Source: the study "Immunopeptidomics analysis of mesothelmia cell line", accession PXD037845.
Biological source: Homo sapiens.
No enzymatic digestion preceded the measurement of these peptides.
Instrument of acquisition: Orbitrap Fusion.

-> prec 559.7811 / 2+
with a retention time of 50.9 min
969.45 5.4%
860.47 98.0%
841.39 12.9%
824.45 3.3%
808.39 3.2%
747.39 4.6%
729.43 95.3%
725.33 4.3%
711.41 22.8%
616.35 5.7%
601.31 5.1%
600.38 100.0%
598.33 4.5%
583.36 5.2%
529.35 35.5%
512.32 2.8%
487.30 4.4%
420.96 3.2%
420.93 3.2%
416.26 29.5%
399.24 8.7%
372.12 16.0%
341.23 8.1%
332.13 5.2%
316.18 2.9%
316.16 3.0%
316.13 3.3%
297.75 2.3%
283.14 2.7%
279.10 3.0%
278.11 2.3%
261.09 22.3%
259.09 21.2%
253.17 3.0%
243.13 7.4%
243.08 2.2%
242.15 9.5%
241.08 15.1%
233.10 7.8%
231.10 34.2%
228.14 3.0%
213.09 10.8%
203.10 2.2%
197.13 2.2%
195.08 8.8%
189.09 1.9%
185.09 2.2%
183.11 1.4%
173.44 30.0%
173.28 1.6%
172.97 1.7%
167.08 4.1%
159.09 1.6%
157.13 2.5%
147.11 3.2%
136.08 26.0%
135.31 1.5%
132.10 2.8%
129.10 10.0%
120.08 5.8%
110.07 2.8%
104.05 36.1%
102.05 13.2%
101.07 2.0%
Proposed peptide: EEMEALRQI (99%)
Formula: C46H79N13O17S
Error: +3.5 ppm
Bonds covered: 6 of 8
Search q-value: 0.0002
Organism: Homo sapiens
Fragment ions:
imm(Q): 101.07
a1: 102.05
imm(M): 104.05
y1: 132.10
a2: 231.10
int(EM-CO): 233.10
b2-H2O: 241.08
y2-H2O: 242.15
int(EM-H2O): 243.08
y2-NH3: 243.13
b2: 259.09
int(EM): 261.09
int(MEA): 332.13
int(ALR): 341.23
b3-H2O: 372.12
y3-NH3: 399.24
y3: 416.26
y4-NH3: 512.32
y4: 529.35
y5-NH3: 583.36
y5: 600.38
y6-H2O: 711.41
y6: 729.43
b7-H2O: 841.39
y7: 860.47
b8-H2O: 969.45